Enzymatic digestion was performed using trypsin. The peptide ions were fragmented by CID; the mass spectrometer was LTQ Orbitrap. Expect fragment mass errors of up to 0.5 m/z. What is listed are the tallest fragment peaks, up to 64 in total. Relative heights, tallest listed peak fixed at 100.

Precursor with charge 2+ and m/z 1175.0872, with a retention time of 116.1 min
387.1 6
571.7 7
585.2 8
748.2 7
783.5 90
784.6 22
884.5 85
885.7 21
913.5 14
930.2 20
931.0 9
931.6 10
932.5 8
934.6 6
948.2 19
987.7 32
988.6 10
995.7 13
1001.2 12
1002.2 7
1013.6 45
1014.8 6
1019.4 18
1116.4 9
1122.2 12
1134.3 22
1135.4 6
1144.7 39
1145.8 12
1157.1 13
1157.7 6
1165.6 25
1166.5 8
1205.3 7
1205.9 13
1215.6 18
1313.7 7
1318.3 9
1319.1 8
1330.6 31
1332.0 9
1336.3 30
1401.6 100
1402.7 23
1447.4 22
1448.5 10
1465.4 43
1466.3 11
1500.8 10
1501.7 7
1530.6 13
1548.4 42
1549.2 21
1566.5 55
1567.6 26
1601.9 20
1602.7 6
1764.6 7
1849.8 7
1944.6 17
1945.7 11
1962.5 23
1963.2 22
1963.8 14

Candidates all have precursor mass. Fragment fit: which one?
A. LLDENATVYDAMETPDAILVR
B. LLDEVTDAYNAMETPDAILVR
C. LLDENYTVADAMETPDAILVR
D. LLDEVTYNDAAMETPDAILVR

Answer: C
Count of matched b and y ions: 18 for A, 14 for B, 23 for C and 16 for D.

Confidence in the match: very high
Peak labels: 1401.6 is y13+ | 783.5 is y7+ | 884.5 is y8+ | 1566.5 is b14+ | 1013.6 is y9+ | 1465.4 is b13+ | 1144.7 is y10+ | 1330.6 is y12+ | 1336.3 is b12+ | 1567.6 is b14+ iso1 | 1402.7 is y13+ iso1 | 784.6 is y7+ iso1 | 1134.3 is b10+ | 1447.4 is b13-H2O+ | 1601.9 is y15+ | 948.2 is b8+ | 1215.6 is y11+ | 1019.4 is b9+ | 1944.6 is b18-H2O+ | 995.7 is y18-H2O++ or y9-H2O+ | 1145.8 is y10+ iso1 | 1466.3 is b13+ iso1 | 1945.7 is b18-H2O+ iso1 | 1500.8 is y14+ | 1448.5 is b13-H2O+ iso1 | 1116.4 is b10-H2O+ | 585.2 is b5+ | 1501.7 is y14+ iso1 | 1205.3 is b11+ | 1849.8 is b17+ | 1764.6 is y16+ | 748.2 is b6+ | 1313.7 is y12-NH3+ | 387.1 is y3+ | 1014.8 is y9+ iso1 | 1135.4 is b10+ iso1 | 1602.7 is y15+ iso1